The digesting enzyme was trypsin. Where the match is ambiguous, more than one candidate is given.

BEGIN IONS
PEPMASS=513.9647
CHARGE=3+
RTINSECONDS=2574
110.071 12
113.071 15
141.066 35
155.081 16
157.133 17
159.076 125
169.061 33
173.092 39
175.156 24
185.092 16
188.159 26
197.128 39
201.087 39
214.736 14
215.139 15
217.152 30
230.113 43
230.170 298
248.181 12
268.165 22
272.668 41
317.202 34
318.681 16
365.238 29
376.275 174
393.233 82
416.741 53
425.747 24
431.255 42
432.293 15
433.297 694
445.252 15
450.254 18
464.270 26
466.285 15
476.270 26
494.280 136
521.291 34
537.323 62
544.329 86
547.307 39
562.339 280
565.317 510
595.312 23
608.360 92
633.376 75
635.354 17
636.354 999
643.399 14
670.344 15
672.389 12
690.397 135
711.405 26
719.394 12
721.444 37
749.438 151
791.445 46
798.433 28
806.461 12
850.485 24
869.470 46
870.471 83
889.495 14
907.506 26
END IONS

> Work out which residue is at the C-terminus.
That is lysine (K).

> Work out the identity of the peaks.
{"376.275": "y1", "433.297": "y2", "217.152": "y2++", "562.339": "y3", "633.376": "y4", "690.397": "y5", "791.445": "y6", "393.233": "b1", "494.280": "b2", "565.317": "b3", "636.354": "b4", "749.438": "b5", "850.485": "b6", "907.506": "b7", "544.329": "y3-H2O", "272.668": "y3-H2O++", "672.389": "y5-H2O", "476.270": "b2-H2O", "547.307": "b3-H2O", "889.495": "b7-H2O", "365.238": "a1", "466.285": "a2", "537.323": "a3", "608.360": "a4", "721.444": "a5", "141.066": "internal TG-H2O", "155.081": "internal TA-H2O", "159.076": "internal TG", "173.092": "internal TA", "197.128": "internal IT-H2O", "201.087": "internal AE", "215.139": "internal IT", "230.113": "internal TGA", "230.170": "whole tag"}

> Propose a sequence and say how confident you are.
{"[TMT6plex]-YTAAITGAEGK[TMT6plex]": 0.99}

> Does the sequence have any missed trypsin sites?
No site was missed.

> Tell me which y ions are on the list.
y1, y2, y3, y4, y5 and y6.

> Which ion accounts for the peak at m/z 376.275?
At m/z 376.275: y1, corresponding to the last residue (K), charge 1+.

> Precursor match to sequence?
Computed m/z 513.9643, giving +0.8 ppm error.